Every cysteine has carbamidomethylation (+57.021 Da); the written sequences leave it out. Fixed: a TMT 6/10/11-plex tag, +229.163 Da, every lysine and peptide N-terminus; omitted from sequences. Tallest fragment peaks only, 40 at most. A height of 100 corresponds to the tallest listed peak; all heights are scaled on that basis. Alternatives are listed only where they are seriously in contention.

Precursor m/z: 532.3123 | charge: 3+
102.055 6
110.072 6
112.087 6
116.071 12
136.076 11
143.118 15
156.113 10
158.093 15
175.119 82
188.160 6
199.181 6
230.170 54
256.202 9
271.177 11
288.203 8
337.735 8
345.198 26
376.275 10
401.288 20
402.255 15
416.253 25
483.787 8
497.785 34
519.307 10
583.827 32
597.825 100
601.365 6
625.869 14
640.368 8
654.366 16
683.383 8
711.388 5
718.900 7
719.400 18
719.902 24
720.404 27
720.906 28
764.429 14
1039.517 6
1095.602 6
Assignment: DKEYAEIIR
Assignment confidence: confident
Competing matches: none close
Molecular formula: C66[13C]8H121N15[15N]2O21 | Calculated mass: 1593.9132 Da | Backbone bonds with an ion: 6 of 8 | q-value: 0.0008 | Protein match: Ubiquitin-conjugating enzyme E2 R2 (Ube2r2, Q6ZWZ2) | Organism: Mus musculus | Stretches of unproven order: K2-E3, A5-E6
Labelled peaks:
  597.83 b6++
  175.12 y1
  230.17 intact tag
  497.79 b4++
  345.20 b1
  416.25 b3++
  401.29 y3
  654.37 b7++
  158.09 y1-NH3
  625.87 y8++
  764.43 y6
  271.18 y2-NH3
  136.08 imm(Y)
  288.20 y2
  112.09 imm(R-NH3)
  601.37 y5
  102.06 imm(E)

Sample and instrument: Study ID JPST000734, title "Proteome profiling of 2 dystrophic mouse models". organism=Mus musculus. Digestion: trypsin. Mass spectrometer Q Exactive, fragmentation HCD.